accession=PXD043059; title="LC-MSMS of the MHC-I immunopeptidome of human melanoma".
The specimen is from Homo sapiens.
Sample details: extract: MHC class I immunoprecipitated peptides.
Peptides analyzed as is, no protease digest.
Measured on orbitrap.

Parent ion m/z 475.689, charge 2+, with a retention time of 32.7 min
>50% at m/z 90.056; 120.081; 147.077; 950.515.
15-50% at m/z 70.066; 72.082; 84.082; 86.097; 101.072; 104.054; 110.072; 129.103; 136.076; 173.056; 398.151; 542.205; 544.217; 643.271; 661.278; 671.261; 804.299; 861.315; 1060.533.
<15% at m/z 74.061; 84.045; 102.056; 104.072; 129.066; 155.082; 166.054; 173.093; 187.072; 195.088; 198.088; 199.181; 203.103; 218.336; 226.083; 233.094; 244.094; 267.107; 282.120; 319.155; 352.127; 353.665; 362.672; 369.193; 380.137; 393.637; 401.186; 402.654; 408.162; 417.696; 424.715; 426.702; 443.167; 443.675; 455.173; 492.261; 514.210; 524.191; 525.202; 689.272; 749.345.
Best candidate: MEHGSFDGA
Probability correct: 0.99
Chemical formula: C39H55N11O15S
Calculated monoisotopic mass: 949.3600 Da
Intensity explained: 53%
Protein: Glycogenin-2 (GYG2, O15488)
Position in protein: 187-195
Taxon: Homo sapiens
Observed mass: 949.363 Da
Order not shown by the fragments: M1-H3
Assigned peaks: 84.05 [imm E-H2O] | 90.06 [y1] | 102.06 [imm E] | 104.05 [imm M] | 110.07 [imm H] | 120.08 [imm F] | 129.07 [y2-H2O] | 147.08 [y2] | 173.06 [internal-DG] | 195.09 [internal-HG] | 233.09 [a2] | 244.09 [y3-H2O] | 282.12 [internal-HGS] | 380.14 [b3-H2O] | 398.15 [b3] | 402.65 [b7++] | 455.17 [b4] | 514.21 [a5] | 524.19 [b5-H2O] | 542.21 [b5] | 661.28 [a6] | 671.26 [b6-H2O] | 689.27 [b6] | 804.30 [b7] | 861.32 [b8]